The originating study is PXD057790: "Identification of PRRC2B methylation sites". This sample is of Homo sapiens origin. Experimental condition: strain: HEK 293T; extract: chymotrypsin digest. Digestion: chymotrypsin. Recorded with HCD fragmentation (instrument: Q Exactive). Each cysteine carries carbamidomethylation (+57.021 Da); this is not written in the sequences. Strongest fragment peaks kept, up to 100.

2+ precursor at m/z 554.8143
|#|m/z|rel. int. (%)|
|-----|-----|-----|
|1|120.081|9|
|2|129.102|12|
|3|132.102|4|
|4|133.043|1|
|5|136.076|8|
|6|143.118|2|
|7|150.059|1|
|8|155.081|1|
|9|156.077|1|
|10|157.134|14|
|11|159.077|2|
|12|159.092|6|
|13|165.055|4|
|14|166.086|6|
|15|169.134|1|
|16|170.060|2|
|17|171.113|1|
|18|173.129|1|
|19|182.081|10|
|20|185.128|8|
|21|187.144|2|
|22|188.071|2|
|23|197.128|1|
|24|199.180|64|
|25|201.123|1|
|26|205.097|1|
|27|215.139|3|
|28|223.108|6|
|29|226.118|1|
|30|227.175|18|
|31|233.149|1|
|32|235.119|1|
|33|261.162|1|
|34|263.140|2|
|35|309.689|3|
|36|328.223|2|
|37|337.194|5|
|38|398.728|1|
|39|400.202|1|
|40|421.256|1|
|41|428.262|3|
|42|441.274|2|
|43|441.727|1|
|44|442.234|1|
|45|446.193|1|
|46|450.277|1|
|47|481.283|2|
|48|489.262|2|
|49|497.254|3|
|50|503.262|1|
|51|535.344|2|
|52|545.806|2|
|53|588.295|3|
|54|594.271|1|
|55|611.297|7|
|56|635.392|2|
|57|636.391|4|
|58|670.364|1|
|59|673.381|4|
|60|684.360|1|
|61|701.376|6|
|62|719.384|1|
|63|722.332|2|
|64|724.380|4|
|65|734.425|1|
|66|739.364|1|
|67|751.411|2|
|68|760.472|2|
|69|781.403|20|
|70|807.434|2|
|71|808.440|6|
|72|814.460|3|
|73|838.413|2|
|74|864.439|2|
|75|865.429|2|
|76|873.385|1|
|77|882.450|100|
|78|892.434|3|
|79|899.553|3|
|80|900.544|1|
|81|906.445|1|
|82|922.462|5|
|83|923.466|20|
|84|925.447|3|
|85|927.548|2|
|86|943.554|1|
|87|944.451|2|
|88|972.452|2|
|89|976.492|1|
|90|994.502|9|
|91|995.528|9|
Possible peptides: {"LITGIRCLY": "99%"}
Formula: C50H85N13O13S
Theoretical neutral mass: 1107.6111 Da
Intensity explained: 57%
Bonds covered: 7 of 8
Source protein: Pseudouridylate synthase TRUB2, mitochondrial (TRUB2, O95900)
Position in protein: 207-215
What each peak is: 133.043 = imm C(cam) | 136.076 = imm Y | 143.118 = int. GI-CO | 159.077 = int. TG | 171.113 = int. GI | 182.081 = y1 | 187.144 = int. IT-CO | 197.128 = int. IT-H2O | 199.180 = a2 | 215.139 = int. IT | 227.175 = b2 | 328.223 = b3 | 398.728 = b7-H2O++ | 428.262 = int. TGIR | 441.727 = y7++ | 489.262 = y8-H2O++ | 545.806 = parent-H2O++ | 594.271 = y4-NH3 | 611.297 = y4 | 724.380 = y5 | 781.403 = y6 | 814.460 = b7 | 864.439 = y7-H2O | 865.429 = y7-NH3 | 882.450 = y7 | 899.553 = a8 | 927.548 = b8 | 995.528 = y8